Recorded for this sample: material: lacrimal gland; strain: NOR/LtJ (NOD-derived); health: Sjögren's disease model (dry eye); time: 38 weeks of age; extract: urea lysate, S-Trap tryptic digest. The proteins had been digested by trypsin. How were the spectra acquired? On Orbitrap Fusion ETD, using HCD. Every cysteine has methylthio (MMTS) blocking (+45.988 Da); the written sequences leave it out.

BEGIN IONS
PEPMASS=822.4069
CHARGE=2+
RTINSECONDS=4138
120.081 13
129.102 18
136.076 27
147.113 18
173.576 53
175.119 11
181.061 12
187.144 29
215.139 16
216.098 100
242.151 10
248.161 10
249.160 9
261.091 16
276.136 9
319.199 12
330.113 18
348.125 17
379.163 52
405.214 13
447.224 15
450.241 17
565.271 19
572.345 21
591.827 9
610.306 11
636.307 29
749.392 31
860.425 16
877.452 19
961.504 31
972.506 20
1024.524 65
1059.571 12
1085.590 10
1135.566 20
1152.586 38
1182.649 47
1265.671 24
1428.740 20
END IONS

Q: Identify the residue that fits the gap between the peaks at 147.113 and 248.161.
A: For a gap of 101.048, the match is threonine (T), with residue mass 101.048.

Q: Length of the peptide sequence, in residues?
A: 14 amino acid residues.

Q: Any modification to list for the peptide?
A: Nope.

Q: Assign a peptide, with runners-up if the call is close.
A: SQYLQFQLADMATK, probability 99%

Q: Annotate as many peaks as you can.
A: 120.081: imm(F); 129.102: y1-H2O; 136.076: imm(Y); 147.113: y1; 216.098: b2; 242.151: int LQ; 248.161: y2; 276.136: int QF; 319.199: y3; 379.163: b3; 405.214: int QYL; 450.241: y4; 565.271: y5; 636.307: y6; 749.392: y7; 860.425: y8-NH3; 877.452: y8; 1024.524: y9; 1135.566: y10-NH3; 1152.586: y10; 1265.671: y11; 1428.740: y12

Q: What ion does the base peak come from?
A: That peak, m/z 216.098, is b2: the first 2 residues (SQ), charge 1+.